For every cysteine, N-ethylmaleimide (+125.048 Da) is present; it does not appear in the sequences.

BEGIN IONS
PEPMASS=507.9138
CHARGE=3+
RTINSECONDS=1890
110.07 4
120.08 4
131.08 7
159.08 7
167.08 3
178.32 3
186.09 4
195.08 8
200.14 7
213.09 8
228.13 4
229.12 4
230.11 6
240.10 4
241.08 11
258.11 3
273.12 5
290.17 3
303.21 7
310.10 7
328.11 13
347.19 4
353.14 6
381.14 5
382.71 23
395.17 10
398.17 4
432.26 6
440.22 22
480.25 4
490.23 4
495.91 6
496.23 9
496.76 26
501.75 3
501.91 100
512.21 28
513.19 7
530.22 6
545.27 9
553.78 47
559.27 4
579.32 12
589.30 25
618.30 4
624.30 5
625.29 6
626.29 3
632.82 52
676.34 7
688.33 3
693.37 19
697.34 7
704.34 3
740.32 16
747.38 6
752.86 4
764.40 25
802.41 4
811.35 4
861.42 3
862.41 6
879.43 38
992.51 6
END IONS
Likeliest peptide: QESANIDANFERK
ID confidence: 99%
Mass error: -1.6 ppm | Share of listed intensity explained: 85% | Backbone bonds with an ion: 11 of 12 | Residues whose order the peaks leave open: R12-K13
Matched peaks:
mz,ion
303.21,y2
432.26,y3
579.32,y4
290.17,y4 2+
693.37,y5
347.19,y5 2+
764.40,y6
382.71,y6 2+
879.43,y7
440.22,y7 2+
992.51,y8
496.76,y8 2+
553.78,y9 2+
589.30,y10 2+
632.82,y11 2+
697.34,y12 2+
258.11,b2
530.22,b5
676.34,y5-NH3
747.38,y6-NH3
861.42,y7-H2O
862.41,y7-NH3
545.27,y9-NH3 2+
624.30,y11-NH3 2+
240.10,b2-H2O
241.08,b2-NH3
328.11,b3-NH3
398.17,b4-H2O
512.21,b5-H2O
513.19,b5-NH3
625.29,b6-H2O
740.32,b7-H2O
811.35,b8-H2O
230.11,a2
501.91,precursor-H2O 3+
131.08,internal SA-CO
159.08,internal SA
186.09,internal AN
200.14,internal NI-CO
228.13,internal NI
229.12,internal ID
273.12,internal SAN
120.08,Imm-F

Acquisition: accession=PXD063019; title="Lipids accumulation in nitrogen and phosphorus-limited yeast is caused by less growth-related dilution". The study's record names Yarrowia lipolytica and Rhodotorula toruloides. Sample conditions: strain: IFO0880; material: cells; method: label-free data-dependent acquisition, Orbitrap Fusion Lumos. The peptides come from proteins digested with trypsin. The fragments were produced by HCD.